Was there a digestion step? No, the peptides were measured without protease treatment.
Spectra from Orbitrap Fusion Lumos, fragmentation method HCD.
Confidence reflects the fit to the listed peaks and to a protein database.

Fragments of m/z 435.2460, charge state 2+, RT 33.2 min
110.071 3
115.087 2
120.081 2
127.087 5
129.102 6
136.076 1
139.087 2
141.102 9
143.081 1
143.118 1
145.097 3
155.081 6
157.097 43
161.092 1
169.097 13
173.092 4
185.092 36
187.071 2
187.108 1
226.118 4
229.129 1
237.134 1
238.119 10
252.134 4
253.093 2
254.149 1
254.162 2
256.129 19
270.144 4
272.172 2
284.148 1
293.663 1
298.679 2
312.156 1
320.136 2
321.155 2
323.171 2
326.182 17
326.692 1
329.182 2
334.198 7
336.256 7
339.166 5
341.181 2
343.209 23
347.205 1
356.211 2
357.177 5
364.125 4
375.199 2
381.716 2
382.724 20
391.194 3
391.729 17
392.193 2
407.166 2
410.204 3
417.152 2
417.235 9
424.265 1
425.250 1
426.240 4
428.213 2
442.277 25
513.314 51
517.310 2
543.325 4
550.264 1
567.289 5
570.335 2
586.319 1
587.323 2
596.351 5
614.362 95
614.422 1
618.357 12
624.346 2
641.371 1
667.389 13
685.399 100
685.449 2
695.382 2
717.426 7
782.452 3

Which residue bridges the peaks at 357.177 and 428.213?
Taking the difference yields 71.036, in agreement with alanine (A), residue mass 71.037.

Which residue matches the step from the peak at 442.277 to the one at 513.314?
The gap amounts to 71.037; the matching residue is alanine (A) at residue mass 71.037.

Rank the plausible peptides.
  SPATAVPRA, high, 99%

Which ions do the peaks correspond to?
141.102 internal-PA-CO | 145.097 internal-AT-CO | 155.081 internal-AT-H2O | 157.097 a2+ | 169.097 internal-PA | 173.092 internal-AT | 185.092 b2+ | 229.129 y2-NH3+ | 238.119 b3-H2O+ | 252.134 internal-PAT-H2O | 254.162 internal-PR | 256.129 b3+ | 270.144 internal-PAT | 298.679 y6-H2O++ | 326.182 y3-NH3+ | 329.182 a4+ | 334.198 y7-H2O++ | 339.166 b4-H2O+ | 341.181 internal-PATA | 343.209 y3+ | 357.177 b4+ | 381.716 b8-H2O++ | 382.724 y8-H2O++ | 391.729 y8++ | 410.204 b5-H2O+ | 424.265 y4-H2O+ | 425.250 y4-NH3+ | 426.240 parent-H2O++ | 428.213 b5+ | 442.277 y4+ | 513.314 y5+ | 596.351 y6-H2O+ | 614.362 y6+ | 667.389 y7-H2O+ | 685.399 y7+ | 782.452 y8+

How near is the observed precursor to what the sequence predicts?
Referenced to the computed m/z of 435.2456, the error is +0.9 ppm.

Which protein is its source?
Alpha-2,8-sialyltransferase 8F (ST8SIA6, P61647), residues 56 to 64.

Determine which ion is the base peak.
m/z 685.399 is labelled y7+, which refers to the last 7 residues (ATAVPRA), charge 1+.